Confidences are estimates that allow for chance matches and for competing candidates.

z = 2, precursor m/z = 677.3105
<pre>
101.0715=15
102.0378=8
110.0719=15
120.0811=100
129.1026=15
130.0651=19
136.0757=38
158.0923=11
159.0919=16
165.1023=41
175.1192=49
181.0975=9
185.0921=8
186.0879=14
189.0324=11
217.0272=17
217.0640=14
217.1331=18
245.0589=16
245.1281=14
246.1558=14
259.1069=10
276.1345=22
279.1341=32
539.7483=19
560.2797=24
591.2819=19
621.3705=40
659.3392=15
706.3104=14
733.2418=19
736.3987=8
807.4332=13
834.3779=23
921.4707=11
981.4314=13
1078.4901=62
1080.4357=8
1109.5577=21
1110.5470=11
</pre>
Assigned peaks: y(1) +R (175.1192) | y(5) (621.3705) | y(6) +D (736.3987) | y(7) +A (807.4332) | y(8) +N (921.4707) | y(10) +ST (1109.5577) | b(2) +M(ox)D(-h2o) (245.0589) | b(7) (733.2418) | b(10) +ALY (1080.4357) | y(1)-17 (158.0923) | a(2) (217.0640) | immonium Y (136.0757)
Best candidate: M(ox)D(-h2o)STNADALYVR (90%)
Elemental formula: C56H88N16O21S
Calculated mass: 1352.6031 Da
Error: +2.5 ppm
Share of listed intensity explained: 29%
Protein match: DnaJ homolog subfamily C member 7 (DNAJC7, Q99615)
Protein positions: 205-216
Organism: Homo sapiens
Neutral mass: 1352.606 Da

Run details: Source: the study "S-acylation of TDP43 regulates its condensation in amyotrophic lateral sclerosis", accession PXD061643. In terms of species, the sample is from Homo sapiens. Experimental condition: strain: SH-SY5Y; material: cells; genotype: TurboID-TDP43 wild type; extract: streptavidin pull-down. The digestion used trypsin. Mass spectrometer: Q Exactive. Fragmentation method: HCD.